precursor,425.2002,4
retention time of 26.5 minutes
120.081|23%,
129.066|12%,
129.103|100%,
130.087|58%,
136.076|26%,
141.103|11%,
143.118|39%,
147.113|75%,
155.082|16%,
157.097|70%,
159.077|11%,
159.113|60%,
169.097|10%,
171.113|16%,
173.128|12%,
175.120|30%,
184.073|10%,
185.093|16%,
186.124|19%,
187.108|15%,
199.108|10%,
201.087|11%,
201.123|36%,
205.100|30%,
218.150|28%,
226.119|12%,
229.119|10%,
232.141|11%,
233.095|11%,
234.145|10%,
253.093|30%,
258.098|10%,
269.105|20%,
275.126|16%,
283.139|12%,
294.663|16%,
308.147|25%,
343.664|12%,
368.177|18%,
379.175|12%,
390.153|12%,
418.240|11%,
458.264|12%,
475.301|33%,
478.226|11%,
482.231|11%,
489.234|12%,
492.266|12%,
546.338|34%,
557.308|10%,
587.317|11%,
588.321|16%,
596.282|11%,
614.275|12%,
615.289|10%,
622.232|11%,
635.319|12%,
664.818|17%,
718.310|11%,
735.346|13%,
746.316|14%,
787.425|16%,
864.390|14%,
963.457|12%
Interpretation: unidentified
Measured neutral mass: 1696.772 Da

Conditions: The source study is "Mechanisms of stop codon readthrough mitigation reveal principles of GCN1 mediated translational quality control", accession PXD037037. Species in the dataset: Caenorhabditis elegans and Homo sapiens. The enzyme used for digestion was trypsin. Instrument: Q Exactive HF, HCD.